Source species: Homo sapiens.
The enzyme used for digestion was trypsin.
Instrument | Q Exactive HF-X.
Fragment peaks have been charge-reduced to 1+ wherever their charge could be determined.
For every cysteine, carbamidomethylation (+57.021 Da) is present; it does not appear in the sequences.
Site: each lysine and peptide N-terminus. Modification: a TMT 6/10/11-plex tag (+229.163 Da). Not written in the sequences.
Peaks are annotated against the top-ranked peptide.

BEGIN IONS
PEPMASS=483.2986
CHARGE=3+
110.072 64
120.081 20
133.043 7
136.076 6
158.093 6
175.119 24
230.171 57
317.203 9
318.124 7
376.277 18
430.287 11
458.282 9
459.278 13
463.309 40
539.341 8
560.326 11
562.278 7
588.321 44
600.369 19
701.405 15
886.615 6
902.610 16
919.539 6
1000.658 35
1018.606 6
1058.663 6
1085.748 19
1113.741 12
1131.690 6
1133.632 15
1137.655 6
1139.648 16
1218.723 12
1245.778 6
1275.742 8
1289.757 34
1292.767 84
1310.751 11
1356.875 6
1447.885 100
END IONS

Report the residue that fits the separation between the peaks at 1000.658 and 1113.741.
The spacing of 113.083 matches leucine or isoleucine (L/I), whose residue mass is 113.084.

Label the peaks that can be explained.
133.043 is imm(C(cam)), 158.093 is y1-NH3, 175.119 is y1, 230.171 is cleaved tag, 317.203 is b1, 318.124 is y2-NH3, 430.287 is b2, 562.278 is y5, 886.615 is b4, 919.539 is y6, 1000.658 is b6, 1018.606 is y7, 1085.748 is a7, 1113.741 is b7, 1131.690 is y8, 1447.885 is parent

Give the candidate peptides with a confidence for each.
SLVKGGLCR
Conf.: 99%